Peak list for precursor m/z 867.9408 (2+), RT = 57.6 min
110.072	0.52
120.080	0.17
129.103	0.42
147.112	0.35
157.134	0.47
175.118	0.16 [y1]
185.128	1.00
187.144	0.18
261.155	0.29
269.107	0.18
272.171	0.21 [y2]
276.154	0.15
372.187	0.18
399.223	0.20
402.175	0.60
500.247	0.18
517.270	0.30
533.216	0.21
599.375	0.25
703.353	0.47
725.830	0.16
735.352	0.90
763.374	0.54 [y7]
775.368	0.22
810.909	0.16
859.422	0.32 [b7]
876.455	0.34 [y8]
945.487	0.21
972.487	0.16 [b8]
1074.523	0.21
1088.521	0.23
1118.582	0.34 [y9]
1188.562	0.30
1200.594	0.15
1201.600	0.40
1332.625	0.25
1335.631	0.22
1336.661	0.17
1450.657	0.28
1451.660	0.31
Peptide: STAEDIK[+114.0429]IGGYDVPR (90%)
Modified residues: a diglycine remnant of ubiquitin on K7
Chemical formula: C74H119N21O27
Calculated monoisotopic mass: 1733.8584 Da
Mass error: +5.0 ppm
Share of listed intensity explained: 17%
Backbone bonds with an ion: 5 of 14
Observed mass: 1733.867 Da
Residues whose order the peaks leave open: S1-I6, G9-V13

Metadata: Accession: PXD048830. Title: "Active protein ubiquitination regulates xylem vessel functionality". Sample organism: Arabidopsis thaliana. Sample conditions: material: seedling; treatment: dexamethasone (DEX); dose: 10 uM; time: 6 h; medium: Murashige and Skoog medium; extract: ubiquitin remnant (K-ε-GG) peptide immunoprecipitation. Enzyme used for proteolysis: trypsin. Spectra were acquired by HCD fragmentation; the instrument was Q Exactive Plus.